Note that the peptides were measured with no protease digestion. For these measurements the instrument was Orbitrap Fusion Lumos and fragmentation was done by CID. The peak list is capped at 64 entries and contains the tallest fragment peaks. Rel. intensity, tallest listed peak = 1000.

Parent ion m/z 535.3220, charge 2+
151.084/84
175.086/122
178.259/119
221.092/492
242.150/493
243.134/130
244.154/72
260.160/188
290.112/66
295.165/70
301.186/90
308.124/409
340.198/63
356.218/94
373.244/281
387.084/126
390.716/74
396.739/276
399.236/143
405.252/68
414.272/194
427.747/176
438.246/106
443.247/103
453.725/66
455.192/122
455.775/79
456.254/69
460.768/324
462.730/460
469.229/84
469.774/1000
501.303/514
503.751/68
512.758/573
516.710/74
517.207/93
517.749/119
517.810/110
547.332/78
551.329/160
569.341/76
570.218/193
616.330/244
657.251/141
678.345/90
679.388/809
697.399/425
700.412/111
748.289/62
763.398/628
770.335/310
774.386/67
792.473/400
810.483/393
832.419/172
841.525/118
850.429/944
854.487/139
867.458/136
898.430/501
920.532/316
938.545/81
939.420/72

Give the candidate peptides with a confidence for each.
EVARIQLQI, probability 0.99

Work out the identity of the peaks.
260.160 = y2, 373.244 = y3, 501.303 = y4, 841.525 = y7, 456.254 = b4, 569.341 = b5, 697.399 = b6, 810.483 = b7, 938.545 = b8, 469.774 = b8++, 242.150 = y2-H2O, 243.134 = y2-NH3, 356.218 = y3-NH3, 438.246 = b4-H2O, 551.329 = b5-H2O, 679.388 = b6-H2O, 340.198 = b6-H2O++, 792.473 = b7-H2O, 396.739 = b7-H2O++, 920.532 = b8-H2O, 460.768 = b8-H2O++

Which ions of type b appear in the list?
b4, b5, b6, b7 and b8.

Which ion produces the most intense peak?
At m/z 469.774: b8++, corresponding to the first 8 residues (EVARIQLQ), charge 2+.

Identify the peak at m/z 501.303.
m/z 501.303 is identified as y4, representing the last 4 residues (QLQI), charge 1+.

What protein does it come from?
Nuclear pore complex protein Nup155 (NUP155, O75694), residues 1149 to 1157.